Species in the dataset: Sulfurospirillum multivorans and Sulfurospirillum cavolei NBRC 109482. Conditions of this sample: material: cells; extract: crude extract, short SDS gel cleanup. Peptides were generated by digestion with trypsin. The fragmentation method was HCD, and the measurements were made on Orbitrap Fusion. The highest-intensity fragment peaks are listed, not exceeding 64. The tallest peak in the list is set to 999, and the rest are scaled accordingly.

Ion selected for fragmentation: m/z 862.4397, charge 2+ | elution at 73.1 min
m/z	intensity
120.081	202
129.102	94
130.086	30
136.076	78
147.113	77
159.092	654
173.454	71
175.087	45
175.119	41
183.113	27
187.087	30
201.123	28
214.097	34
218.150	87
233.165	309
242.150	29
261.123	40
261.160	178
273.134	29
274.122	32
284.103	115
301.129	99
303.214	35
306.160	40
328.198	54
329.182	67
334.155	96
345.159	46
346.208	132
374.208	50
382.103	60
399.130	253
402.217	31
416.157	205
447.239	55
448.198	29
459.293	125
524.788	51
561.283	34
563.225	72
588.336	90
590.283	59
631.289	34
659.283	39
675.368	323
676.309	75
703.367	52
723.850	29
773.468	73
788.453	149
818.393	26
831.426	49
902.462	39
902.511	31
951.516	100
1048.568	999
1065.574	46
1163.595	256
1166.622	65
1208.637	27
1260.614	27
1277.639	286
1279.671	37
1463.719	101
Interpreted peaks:
y1 +K	147.113
y2 +A	218.150
y3 +Q	346.208
y4 +I	459.293
y5 +E	588.336
y6 +S	675.368
y7 +L	788.453
y8 +Y	951.516
y9 +P	1048.568
y9++	524.788
y10 +D	1163.595
y11 +N	1277.639
y12 +W	1463.719
b2 +LF	261.160
b3 +W	447.239
b4 +N	561.283
b5 +D	676.309
y1-H2O	129.102
y1-NH3	130.086
y2-NH3	201.123
y3-H2O	328.198
y3-NH3	329.182
y11-NH3	1260.614
y12-NH3++	723.850
b5-NH3	659.283
a2	233.165
int IQ	242.150
int PY	261.123
int WN-CO	273.134
int WN	301.129
int FW-CO	306.160
int FW	334.155
int PYL	374.208
int WND	416.157
int FWN	448.198
int FWND	563.225
int PYLSE	590.283
int PYLSEI	703.367
immonium F	120.081
immonium Y	136.076
immonium W	159.092
First choice: LFWNDPYLSEIQAK
Conf.: very strong, 99%
Chemical formula: C82H118N18O23 | Order taken from the database: L1-F2